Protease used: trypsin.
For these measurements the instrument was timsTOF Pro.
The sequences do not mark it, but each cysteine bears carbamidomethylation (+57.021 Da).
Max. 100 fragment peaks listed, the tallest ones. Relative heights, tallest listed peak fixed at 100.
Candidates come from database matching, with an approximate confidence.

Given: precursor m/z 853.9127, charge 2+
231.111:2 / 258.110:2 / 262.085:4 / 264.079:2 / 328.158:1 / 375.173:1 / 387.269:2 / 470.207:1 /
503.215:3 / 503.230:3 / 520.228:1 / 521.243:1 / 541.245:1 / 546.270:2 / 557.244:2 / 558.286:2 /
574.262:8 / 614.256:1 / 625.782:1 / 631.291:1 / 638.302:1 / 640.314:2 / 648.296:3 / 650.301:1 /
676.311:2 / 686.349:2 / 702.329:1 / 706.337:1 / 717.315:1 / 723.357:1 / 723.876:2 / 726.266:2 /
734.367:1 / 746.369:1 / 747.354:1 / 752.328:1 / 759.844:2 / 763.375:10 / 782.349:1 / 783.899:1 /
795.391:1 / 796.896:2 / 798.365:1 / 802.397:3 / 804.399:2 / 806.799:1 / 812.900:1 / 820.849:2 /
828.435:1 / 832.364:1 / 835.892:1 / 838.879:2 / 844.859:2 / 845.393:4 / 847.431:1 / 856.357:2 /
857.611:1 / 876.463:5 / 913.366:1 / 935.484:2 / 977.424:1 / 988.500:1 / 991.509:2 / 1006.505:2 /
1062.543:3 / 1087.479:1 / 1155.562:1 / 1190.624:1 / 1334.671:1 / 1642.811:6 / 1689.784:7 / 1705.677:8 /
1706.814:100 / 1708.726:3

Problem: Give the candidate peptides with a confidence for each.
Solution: NM[Oxidation]LQAQELCSELVR (99%)

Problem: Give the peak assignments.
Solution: 262.085: b_2+, 375.173: b_3+, 387.269: y_3+, 503.230: b_4+, 546.270: a_5+, 557.244: b_5-NH3+, 558.286: y_9-H2O++, 574.262: b_5+, 702.329: b_6+, 763.375: y_6+, 796.896: y_13++, 845.393: prec-NH3++, 876.463: y_7+, 1706.814: prec+